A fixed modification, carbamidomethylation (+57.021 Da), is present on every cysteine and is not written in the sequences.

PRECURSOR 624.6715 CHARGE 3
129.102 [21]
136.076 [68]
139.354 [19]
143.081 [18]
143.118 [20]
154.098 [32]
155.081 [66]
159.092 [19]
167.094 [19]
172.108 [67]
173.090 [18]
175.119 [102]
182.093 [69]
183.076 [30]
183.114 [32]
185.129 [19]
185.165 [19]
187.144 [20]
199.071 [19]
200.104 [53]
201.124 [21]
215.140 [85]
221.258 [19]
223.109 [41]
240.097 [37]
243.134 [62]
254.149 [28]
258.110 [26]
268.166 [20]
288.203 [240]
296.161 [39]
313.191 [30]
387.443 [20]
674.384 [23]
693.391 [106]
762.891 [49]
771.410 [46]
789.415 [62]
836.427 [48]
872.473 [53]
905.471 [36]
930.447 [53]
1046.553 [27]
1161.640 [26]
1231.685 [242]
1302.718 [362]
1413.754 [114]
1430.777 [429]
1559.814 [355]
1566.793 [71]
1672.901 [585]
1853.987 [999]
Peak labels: y1 = 175.12, y2 = 288.20, y5 = 693.39, y7 = 905.47, y10 = 1231.69, y11 = 1302.72, y12 = 1430.78, y13 = 1559.81, y14 = 1672.90, y15++ = 872.47, b2 = 200.10, b3 = 313.19, y12-NH3 = 1413.75, y13-H2O++ = 771.41, b2-H2O = 182.09, b2-NH3 = 183.08, b3-NH3 = 296.16, b14-H2O = 1566.79, a2 = 172.11, int(AL) = 185.13, int(LE-CO) = 215.14, int(EQ-H2O) = 240.10, int(LE) = 243.13, int(EQ) = 258.11, imm Y = 136.08
Candidates:
#1 QALEQAGLRPDYLEIR, probability 0.99
Modifications: none | Chemical formula: C82H134N24O26 | Precursor error: +1.4 ppm | Share of listed intensity explained: 65% | Cleavages seen: 10 of 15 | Protein match: Pantothenate synthetase (panC, Q9HV69) | Organism: Pseudomonas aeruginosa | Stretches of unproven order: G7-R9, P10-D11, Y12-E14

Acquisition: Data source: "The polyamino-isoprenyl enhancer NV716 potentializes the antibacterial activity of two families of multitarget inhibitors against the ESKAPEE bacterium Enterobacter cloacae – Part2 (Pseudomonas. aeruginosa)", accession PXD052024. The sample analysed here came from Pseudomonas aeruginosa BWHPSA046. The sample: strain: PAO1; material: total cell lysate; extract: streptavidin enrichment of desthiobiotin-clicked proteins. Peptides were produced with trypsin as the protease. Measured on Q Exactive Plus. Where isotope peaks gave a fragment's charge, it was converted to its singly charged m/z.